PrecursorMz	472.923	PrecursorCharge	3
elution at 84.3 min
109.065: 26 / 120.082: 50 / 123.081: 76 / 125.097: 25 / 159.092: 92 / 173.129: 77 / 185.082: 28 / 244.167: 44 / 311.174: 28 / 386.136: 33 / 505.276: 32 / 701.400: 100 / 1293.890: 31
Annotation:
F immonium: 120.082
W immonium: 159.092
a2: 173.129
y2: 244.167
y4: 505.276
y6: 701.400
Peptide call: SLWTDIPVNFPK
ID confidence: 90%
Next best: none
Modifications: none
Calculated monoisotopic mass: 1415.7449 Da
Matched intensity: 62%
Bond coverage: 3 of 11

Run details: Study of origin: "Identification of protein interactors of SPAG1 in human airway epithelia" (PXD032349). Biological source: Homo sapiens. Digested with trypsin. Instrument: Q Exactive HF (fragmentation by HCD).